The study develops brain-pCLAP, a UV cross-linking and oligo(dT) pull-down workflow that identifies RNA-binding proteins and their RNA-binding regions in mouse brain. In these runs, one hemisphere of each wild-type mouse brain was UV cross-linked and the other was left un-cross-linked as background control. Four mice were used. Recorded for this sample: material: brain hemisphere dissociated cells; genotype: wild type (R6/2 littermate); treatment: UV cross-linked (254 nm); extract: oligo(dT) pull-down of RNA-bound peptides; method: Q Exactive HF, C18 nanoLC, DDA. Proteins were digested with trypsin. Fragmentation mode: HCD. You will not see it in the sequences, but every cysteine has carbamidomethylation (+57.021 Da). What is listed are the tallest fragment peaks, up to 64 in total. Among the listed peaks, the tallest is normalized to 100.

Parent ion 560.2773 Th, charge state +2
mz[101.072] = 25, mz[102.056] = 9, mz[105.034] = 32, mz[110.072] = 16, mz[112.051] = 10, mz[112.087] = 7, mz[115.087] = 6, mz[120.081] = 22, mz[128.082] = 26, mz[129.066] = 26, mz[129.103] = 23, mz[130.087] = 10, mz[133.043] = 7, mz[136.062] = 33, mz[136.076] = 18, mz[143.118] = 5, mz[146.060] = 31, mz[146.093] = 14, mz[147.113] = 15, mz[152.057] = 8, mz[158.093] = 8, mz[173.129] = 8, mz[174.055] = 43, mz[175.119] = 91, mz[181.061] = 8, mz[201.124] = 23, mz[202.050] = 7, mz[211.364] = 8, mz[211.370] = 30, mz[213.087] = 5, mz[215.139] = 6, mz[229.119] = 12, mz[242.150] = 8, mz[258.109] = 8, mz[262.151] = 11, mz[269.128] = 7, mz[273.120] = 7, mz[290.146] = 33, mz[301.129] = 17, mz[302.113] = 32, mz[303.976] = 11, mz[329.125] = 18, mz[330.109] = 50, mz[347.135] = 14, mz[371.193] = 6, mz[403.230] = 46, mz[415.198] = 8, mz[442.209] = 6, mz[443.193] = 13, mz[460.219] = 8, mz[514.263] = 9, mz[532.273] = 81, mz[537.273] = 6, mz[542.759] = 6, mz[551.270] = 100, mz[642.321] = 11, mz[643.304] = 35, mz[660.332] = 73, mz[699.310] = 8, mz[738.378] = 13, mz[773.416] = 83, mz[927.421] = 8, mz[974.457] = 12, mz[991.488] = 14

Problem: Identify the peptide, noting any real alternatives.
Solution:
1. QW[Dioxidation]LQEIDR 90%

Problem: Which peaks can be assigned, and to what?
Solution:
m/z 175.12: y1
m/z 290.15: y2
m/z 403.23: y3
m/z 532.27: y4
m/z 660.33: y5
m/z 773.42: y6
m/z 991.49: y7
m/z 347.14: b2
m/z 460.22: b3
m/z 158.09: y1-NH3
m/z 273.12: y2-NH3
m/z 514.26: y4-H2O
m/z 642.32: y5-H2O
m/z 643.30: y5-NH3
m/z 974.46: y7-NH3
m/z 329.13: b2-H2O
m/z 330.11: b2-NH3
m/z 442.21: b3-H2O
m/z 443.19: b3-NH3
m/z 699.31: b5-H2O
m/z 927.42: b7-H2O
m/z 101.07: a1
m/z 551.27: parent-H2O²⁺
m/z 201.12: int. ID-CO
m/z 229.12: int. ID
m/z 242.15: int. LQ
m/z 258.11: int. QE
m/z 371.19: int. LQE
m/z 102.06: imm. E
m/z 112.09: imm. R-NH3

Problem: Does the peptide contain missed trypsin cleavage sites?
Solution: No site was missed.

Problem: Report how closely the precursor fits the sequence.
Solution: Error +3.9 ppm vs. calculated m/z 560.2751.

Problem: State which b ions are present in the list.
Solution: b2 and b3.

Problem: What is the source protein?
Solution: Ras-related protein Rab-1A (Rab1a, P62821), residues 104 to 111 (other genes whose proteins hold it: 1).